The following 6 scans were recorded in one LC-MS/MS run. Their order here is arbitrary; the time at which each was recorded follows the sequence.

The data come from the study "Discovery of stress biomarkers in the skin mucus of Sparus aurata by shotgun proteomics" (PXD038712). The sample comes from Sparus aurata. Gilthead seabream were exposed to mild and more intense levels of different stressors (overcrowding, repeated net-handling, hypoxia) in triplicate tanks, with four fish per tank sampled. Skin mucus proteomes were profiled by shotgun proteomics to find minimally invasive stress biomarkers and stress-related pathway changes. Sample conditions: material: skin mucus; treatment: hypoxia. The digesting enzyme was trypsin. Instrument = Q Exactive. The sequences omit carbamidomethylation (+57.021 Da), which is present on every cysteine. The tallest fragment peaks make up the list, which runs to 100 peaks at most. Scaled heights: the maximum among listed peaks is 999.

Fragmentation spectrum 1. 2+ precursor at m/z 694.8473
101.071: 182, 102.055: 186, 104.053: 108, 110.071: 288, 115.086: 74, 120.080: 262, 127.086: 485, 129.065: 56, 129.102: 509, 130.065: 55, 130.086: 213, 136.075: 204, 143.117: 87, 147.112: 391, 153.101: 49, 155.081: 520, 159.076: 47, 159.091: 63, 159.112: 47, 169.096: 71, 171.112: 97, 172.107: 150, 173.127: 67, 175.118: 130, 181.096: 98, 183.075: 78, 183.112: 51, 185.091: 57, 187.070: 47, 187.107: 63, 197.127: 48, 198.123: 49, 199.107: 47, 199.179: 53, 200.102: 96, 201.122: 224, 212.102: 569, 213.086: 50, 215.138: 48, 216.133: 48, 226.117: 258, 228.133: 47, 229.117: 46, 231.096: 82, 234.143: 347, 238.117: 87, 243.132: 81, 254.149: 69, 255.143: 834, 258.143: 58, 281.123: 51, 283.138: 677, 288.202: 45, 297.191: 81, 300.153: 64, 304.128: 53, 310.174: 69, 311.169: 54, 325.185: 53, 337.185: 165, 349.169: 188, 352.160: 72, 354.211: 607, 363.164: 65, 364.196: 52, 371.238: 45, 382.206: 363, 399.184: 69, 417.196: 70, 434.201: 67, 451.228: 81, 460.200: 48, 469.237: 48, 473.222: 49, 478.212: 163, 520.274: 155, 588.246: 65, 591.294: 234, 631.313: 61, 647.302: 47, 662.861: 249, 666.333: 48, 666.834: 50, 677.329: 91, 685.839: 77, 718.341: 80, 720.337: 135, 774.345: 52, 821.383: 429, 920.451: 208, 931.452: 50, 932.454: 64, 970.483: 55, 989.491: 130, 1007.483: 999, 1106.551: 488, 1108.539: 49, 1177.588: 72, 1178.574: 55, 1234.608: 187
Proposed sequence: GPGAVSVTELEDSK [99%]
Peaks accounted for: internal GA-CO at 101.071; imm. E at 102.055; a2 at 127.086; internal GA at 129.065; y1-H2O at 129.102; y1-NH3 at 130.086; internal AV-CO at 143.117; y1 at 147.112; b2 at 155.081; internal VS-CO at 159.112; internal VS-H2O at 169.096; internal AV at 171.112; internal VT-CO at 173.127; internal VT-H2O at 183.112; internal VS at 187.107; internal VT at 201.122; b3 at 212.102; internal TE-H2O at 213.086; internal EL-CO at 215.138; y2-H2O at 216.133; internal PGA at 226.117; internal GAV at 228.133; internal TE at 231.096; y2 at 234.143; internal EL at 243.132; a4 at 255.143; internal AVS at 258.143; b4 at 283.138; internal PGAV at 325.185; y3 at 349.169; a5 at 354.211; b5-H2O at 364.196; b5 at 382.206; internal SVTE at 417.196; b6-H2O at 451.228; y4-H2O at 460.200; b6 at 469.237; internal TELE at 473.222; y4 at 478.212; y5 at 591.294; y13++ at 666.333; y13++ isotope at 666.834; prec-H2O++ at 685.839; y6 at 720.337; y7 at 821.383; y8 at 920.451; y9 at 1007.483; y10 at 1106.551; y11 at 1177.588; y12 at 1234.608
RT (min): 63.3

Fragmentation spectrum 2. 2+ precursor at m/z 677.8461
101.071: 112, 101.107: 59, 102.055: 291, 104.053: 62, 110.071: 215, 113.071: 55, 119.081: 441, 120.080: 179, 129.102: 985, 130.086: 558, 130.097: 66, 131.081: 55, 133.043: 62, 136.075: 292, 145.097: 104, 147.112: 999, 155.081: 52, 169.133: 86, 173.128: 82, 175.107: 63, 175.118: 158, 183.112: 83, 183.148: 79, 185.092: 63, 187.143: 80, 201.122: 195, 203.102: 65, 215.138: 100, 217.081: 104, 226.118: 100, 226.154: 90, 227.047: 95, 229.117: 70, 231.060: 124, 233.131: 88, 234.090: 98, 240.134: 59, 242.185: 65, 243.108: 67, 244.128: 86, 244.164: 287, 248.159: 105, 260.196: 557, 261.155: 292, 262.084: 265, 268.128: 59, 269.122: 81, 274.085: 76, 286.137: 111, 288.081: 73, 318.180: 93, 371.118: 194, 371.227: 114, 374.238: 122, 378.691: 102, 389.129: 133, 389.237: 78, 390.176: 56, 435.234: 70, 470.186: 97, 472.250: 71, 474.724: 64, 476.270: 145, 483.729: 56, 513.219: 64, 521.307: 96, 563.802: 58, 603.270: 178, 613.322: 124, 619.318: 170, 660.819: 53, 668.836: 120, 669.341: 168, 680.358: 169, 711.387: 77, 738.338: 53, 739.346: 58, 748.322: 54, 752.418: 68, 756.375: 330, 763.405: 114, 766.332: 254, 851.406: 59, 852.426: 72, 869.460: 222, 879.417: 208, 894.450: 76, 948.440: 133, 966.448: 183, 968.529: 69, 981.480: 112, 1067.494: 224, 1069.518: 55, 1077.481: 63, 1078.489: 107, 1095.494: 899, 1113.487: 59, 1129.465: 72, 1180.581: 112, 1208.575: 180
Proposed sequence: ERSTEYLSELK [99%]
Peaks accounted for: imm. K at 101.107; a1 at 102.055; y1-H2O at 129.102; y1-NH3 at 130.086; imm. Y at 136.075; y1 at 147.112; y2-H2O at 242.185; y2 at 260.196; b2-NH3 at 269.122; y3-H2O at 371.227; y3 at 389.237; b8-H2O++ at 474.724; y4 at 476.270; b8++ at 483.729; b5 at 603.270; y10++ at 613.322; prec-H2O++ at 668.836; prec-H2O++ isotope at 669.341; a6 at 738.338; b6-H2O at 748.322; y6 at 752.418; b6 at 766.332; b7 at 879.417; b8-H2O at 948.440; b8 at 966.448; a9 at 1067.494; b9-H2O at 1077.481; b9 at 1095.494; a10 at 1180.581; b10 at 1208.575
Likely also present: TCNSMNQFINK (2+, m/z 678.80): y2 at 261.155; b2 at 262.084; y3 at 374.238; y4 at 521.307; y6 at 763.405; y7 at 894.450; y8 at 981.480
RT (min): 48.0

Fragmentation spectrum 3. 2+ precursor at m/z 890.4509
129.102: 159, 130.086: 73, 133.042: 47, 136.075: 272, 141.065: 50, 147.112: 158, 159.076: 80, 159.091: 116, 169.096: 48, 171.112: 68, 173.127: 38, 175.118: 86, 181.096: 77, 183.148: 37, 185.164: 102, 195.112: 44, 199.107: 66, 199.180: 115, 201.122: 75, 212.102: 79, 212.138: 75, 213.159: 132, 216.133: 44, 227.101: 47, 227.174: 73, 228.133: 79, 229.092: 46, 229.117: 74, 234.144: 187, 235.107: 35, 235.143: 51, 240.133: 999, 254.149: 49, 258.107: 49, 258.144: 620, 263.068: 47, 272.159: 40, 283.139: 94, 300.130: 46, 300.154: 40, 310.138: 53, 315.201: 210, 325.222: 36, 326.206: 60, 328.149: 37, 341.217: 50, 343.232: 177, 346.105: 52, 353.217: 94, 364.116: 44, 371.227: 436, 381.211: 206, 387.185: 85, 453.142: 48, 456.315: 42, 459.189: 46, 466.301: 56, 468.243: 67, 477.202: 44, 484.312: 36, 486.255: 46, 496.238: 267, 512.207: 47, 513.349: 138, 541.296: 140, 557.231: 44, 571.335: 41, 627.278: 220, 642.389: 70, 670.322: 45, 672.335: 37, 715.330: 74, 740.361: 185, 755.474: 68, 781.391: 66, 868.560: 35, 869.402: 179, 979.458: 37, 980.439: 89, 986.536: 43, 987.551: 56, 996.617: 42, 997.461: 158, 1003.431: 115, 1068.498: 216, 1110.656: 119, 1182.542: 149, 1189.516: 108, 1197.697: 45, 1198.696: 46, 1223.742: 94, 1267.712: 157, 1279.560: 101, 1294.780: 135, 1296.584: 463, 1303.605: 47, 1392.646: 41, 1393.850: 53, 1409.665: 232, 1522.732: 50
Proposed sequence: GTVLINNAQELMDFSK [99%]
Peaks accounted for: y1-H2O at 129.102; y1-NH3 at 130.086; b2-H2O at 141.065; y1 at 147.112; b2 at 159.076; internal TV-CO at 173.127; internal VL-CO at 185.164; internal LI-CO at 199.180; internal TV at 201.122; internal VL at 213.159; y2-H2O at 216.133; internal LI at 227.174; internal IN at 228.133; internal NN at 229.092; y2 at 234.144; internal FS at 235.107; b3-H2O at 240.133; internal QE at 258.107; b3 at 258.144; internal NNA at 300.130; internal LIN at 341.217; a4 at 343.232; b4-H2O at 353.217; b4 at 371.227; y3 at 381.211; a5 at 456.315; b5-H2O at 466.301; b5 at 484.312; y4 at 496.238; y5 at 627.278; y6 at 740.361; y7 at 869.402; y8-H2O at 979.458; y8-NH3 at 980.439; y8 at 997.461; y9 at 1068.498; y10 at 1182.542; y11-NH3 at 1279.560; y11 at 1296.584; y12-NH3 at 1392.646; y12 at 1409.665
RT (min): 130.4

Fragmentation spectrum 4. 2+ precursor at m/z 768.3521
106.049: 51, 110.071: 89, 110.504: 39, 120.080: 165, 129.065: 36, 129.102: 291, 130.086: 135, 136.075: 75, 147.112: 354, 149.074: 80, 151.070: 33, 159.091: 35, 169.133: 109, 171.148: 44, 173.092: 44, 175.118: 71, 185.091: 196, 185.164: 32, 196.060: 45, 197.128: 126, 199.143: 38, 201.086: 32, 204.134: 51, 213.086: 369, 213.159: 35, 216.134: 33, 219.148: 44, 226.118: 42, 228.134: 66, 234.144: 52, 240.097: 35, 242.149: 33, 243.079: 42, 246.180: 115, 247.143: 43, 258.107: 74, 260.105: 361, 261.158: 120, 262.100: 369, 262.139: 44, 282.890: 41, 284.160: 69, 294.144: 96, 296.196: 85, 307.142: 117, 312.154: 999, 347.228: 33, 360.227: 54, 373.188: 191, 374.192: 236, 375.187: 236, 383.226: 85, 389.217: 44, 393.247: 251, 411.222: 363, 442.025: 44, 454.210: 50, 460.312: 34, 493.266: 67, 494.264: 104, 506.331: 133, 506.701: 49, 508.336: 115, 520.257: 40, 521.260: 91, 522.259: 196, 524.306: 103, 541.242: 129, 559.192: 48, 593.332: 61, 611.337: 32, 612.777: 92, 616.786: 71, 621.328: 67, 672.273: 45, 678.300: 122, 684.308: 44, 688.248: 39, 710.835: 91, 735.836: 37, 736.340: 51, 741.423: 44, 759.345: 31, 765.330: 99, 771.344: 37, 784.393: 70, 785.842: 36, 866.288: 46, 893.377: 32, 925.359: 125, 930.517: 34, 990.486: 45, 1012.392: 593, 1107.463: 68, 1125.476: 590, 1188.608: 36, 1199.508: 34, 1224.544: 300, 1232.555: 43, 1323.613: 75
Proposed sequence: DPVVLSCSHSFCK [99%]
Peaks accounted for: imm. H at 110.071; imm. F at 120.080; y1-H2O at 129.102; y1-NH3 at 130.086; y1 at 147.112; internal PV-CO at 169.133; internal VV-CO at 171.148; a2 at 185.091; internal VL-CO at 185.164; internal PV at 197.128; internal VV at 199.143; b2 at 213.086; internal VL at 213.159; a3 at 284.160; b3-H2O at 294.144; internal PVV at 296.196; y2 at 307.142; b3 at 312.154; a4 at 383.226; b4 at 411.222; y3 at 454.210; y8++ at 506.701; b5 at 524.306; y4 at 541.242; b6-H2O at 593.332; b6 at 611.337; y10++ at 612.777; y5 at 678.300; y12++ at 710.835; prec-H2O++ at 759.345; y6 at 765.330; y7 at 925.359; y8 at 1012.392; y9-H2O at 1107.463; y9 at 1125.476; y10 at 1224.544; y11 at 1323.613
Likely also present: SSTAEEAGDGAVLISK (2+, m/z 767.88): y2 at 234.144; y3 at 347.228; y4 at 460.312; y10 at 930.517; y12 at 1188.608
RT (min): 52.4

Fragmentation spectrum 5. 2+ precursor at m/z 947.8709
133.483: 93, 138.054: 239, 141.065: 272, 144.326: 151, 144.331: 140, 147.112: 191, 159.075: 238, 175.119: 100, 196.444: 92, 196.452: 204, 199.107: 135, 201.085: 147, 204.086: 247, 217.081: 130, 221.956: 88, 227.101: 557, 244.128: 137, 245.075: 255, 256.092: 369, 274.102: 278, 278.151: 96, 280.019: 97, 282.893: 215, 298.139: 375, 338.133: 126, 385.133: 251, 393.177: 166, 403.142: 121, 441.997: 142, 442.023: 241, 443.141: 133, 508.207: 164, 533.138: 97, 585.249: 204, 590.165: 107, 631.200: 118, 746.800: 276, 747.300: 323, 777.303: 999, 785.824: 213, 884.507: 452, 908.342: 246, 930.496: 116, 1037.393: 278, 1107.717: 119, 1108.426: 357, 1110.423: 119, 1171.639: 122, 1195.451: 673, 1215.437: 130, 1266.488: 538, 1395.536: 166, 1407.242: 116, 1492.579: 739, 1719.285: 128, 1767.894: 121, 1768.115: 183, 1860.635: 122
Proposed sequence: GTDEPEASAEMGPDDDMK [99%]
Peaks accounted for: b2-H2O at 141.065; y1 at 147.112; b2 at 159.075; internal EP-CO at 199.107; internal EA at 201.085; internal TD at 217.081; internal EP at 227.101; internal DE at 245.075; b3-H2O at 256.092; b3 at 274.102; y2 at 278.151; internal PEA at 298.139; b4-H2O at 385.133; y3 at 393.177; b4 at 403.142; internal PDDD at 443.141; y4 at 508.207; internal PEASAE at 585.249; y14++ at 746.800; y14++ isotope at 747.300; y7 at 777.303; y8 at 908.342; y9 at 1037.393; y10 at 1108.426; y11 at 1195.451; y12 at 1266.488; y13 at 1395.536; y14 at 1492.579
RT (min): 50.4

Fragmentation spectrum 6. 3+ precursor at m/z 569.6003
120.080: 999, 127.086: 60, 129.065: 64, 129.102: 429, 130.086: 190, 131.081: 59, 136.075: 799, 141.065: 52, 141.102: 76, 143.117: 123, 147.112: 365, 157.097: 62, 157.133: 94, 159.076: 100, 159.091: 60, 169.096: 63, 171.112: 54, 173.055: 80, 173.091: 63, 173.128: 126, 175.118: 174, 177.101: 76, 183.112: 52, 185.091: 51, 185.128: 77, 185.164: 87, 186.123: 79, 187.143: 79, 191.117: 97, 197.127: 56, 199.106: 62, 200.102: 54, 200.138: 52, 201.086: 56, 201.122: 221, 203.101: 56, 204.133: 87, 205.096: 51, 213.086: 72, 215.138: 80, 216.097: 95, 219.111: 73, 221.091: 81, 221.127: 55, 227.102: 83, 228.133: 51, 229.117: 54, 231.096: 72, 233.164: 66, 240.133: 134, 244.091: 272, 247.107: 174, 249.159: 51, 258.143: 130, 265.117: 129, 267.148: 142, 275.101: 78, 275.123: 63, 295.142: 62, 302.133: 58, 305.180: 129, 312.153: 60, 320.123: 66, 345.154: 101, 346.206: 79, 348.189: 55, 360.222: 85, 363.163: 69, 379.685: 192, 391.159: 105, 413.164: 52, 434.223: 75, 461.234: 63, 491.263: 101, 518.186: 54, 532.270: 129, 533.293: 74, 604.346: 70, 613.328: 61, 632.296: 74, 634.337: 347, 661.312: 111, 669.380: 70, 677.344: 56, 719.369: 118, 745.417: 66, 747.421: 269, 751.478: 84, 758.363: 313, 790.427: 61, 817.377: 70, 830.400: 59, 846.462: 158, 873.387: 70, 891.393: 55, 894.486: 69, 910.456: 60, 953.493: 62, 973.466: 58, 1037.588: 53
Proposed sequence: GTVTEAAGFDPEADAQK [99%]
Peaks accounted for: imm. F at 120.080; y1-H2O at 129.102; y1-NH3 at 130.086; a2 at 131.081; b2-H2O at 141.065; y1 at 147.112; b2 at 159.076; internal AAG at 200.102; b3-H2O at 240.133; b3 at 258.143; internal TEA at 302.133; internal GFD at 320.123; y3 at 346.206; y7++ at 379.685; internal DPEA at 413.164; y4 at 461.234; y5 at 532.270; y6 at 661.312; y7 at 758.363; y8 at 873.387
Likely also present: GDAFITVETGK (2+, m/z 569.29): b2 at 173.055; y2 at 204.133; b3 at 244.091; y3 at 305.180; b4 at 391.159; y4 at 434.223; y5 at 533.293; y6 at 634.337; y7 at 747.421; y8 at 894.486
RT (min): 62.8